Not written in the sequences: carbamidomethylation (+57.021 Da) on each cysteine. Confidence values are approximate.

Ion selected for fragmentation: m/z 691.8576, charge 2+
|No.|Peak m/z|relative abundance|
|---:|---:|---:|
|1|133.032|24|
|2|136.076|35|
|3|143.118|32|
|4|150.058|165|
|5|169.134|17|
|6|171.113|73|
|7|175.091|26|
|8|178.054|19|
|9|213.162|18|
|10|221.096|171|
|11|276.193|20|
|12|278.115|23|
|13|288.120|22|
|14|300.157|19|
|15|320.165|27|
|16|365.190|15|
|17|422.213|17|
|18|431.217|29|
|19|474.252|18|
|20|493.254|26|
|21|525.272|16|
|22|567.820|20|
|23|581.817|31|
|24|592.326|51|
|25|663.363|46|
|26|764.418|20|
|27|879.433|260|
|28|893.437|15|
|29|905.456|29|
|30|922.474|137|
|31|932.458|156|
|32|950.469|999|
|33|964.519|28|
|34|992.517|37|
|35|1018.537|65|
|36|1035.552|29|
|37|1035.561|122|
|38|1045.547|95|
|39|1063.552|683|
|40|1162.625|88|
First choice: GLGHQVATDALVAM (0.99)
Modified residues: none | Formula: C59H99N17O19S | Monoisotopic mass: 1381.7024 Da | Intensity explained: 90% | Bonds covered: 11 of 13 | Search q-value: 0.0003 | From protein: RNA-splicing ligase RtcB homolog (RTCB, Q9Y3I0) | Position in protein: 264-277
Peak annotations:
ion	m/z
y1	150.058
y2	221.096
y3	320.165
y10	1018.537
b2	171.113
b4	365.190
b5	493.254
b6	592.326
b7	663.363
b8	764.418
b9	879.433
b10	950.469
b11	1063.552
b12	1162.625
b12^2+	581.817
b9-18^2+	431.217
b10-18	932.458
b11-18	1045.547
a2	143.118
a10	922.474
a11	1035.561
LV internal	213.162
ATD internal	288.120
DAL internal	300.157
GHQV internal	422.213

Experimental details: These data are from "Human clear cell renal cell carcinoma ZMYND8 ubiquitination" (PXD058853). The sample is from Homo sapiens. Recorded for this sample: strain: HEK293T; material: cell lysate immunoprecipitate; genotype: overexpression of tagged ZMYND8, ubiquitin and SPOP. Peptides were generated by digestion with trypsin. What were the spectra measured on? LTQ Orbitrap Elite. These are deconvoluted peaks, so an ion of higher charge, the precursor included, can appear at its 1+ m/z.